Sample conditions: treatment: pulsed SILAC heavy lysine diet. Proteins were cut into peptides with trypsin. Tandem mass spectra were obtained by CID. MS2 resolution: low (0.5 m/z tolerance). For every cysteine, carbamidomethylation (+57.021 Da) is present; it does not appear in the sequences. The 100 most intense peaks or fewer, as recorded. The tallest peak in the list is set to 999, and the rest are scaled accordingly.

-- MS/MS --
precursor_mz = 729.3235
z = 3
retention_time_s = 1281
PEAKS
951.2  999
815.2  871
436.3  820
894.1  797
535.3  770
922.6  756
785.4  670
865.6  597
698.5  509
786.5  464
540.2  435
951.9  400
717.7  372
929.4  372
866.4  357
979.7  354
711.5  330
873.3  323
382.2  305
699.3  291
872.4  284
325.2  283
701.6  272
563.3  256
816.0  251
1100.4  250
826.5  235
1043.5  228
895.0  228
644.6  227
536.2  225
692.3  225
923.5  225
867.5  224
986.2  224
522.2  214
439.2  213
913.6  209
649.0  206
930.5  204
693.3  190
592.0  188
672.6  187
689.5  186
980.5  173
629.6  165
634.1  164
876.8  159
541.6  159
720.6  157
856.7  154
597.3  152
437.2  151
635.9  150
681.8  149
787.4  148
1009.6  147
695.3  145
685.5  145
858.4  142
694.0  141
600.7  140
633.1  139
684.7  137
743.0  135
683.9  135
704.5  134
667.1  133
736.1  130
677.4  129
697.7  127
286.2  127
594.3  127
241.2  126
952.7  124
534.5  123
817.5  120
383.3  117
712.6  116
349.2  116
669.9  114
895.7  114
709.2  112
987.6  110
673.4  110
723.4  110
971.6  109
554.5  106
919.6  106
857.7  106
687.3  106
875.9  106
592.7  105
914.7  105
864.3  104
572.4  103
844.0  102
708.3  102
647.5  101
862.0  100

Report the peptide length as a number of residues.
Residue count: 28.

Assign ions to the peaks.
y3 +SSR: 349.2
y4 +S: 436.3
y5 +V: 535.3
y6 +Y: 698.5
y7 +S: 785.4
y8 +S: 872.4
y9 +G: 929.4
y11 +GG: 1043.5
y12 +G: 1100.4
y17++: 743.0
y19++ +GS: 815.2
y20++ +T: 865.6
y21++ +G: 894.1
y22++ +G: 922.6
y23++ +G: 951.2
y24++ +G: 979.7
b5: 286.2
b12: 858.4
b17++: 572.4
b18++ +G: 600.7
b21++ +GGS: 701.6
b23++ +SY: 826.5
b24++ +V: 875.9
b25++ +S: 919.6
b7-H2O: 382.2
b8-H2O: 439.2
b9-H2O: 540.2
b10-H2O: 597.3
y4 isotope: 437.2
y5 isotope: 536.2
y6 isotope: 699.3
y9 isotope: 930.5

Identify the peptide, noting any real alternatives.
GGGGGGGGTGSRGGGGGGGGSSYVSSSR
Assignment confidence: near certain, 99%
Other contenders: none close

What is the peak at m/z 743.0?
m/z 743.0: y17++, the last 17 residues (RGGGGGGGGSSYVSSSR), charge 2+.

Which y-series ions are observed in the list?
y3, y4, y5, y6, y7, y8, y9, y11, y12, y17, y19, y20, y21, y22, y23 and y24.